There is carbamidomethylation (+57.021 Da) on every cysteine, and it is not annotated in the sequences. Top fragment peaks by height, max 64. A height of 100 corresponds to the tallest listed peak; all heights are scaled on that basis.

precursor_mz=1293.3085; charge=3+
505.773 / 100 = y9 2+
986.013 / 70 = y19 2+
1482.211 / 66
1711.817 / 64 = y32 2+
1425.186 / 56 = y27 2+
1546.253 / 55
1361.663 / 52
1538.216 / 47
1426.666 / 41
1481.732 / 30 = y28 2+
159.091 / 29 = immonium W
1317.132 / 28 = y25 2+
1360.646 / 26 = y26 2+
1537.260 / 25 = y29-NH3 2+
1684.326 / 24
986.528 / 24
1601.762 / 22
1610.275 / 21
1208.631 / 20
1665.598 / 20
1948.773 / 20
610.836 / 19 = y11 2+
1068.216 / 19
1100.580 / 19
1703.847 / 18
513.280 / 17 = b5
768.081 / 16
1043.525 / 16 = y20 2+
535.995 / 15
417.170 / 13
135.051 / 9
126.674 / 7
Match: VGLWGFQQIESSMTDLDASFGLTSSPIPGLEGRPER
Confidence: fairly high
Modified residues: none | Chemical formula: C171H265N45O56S | Calculated monoisotopic mass: 3876.8993 Da | Precursor error: +1.1 ppm | Bond coverage: 10 of 35 | From protein: Zinc finger C3HC-type protein 1 (ZC3HC1, Q86WB0) | Neutral mass: 3876.904 Da | Residues whose order the peaks leave open: V1-W4, F6-Q8, S12-L16, A18-S25, P26-I27, P28-R36

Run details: Derived from Homo sapiens. Digestion was done with trypsin. MS/MS fragmentation: HCD.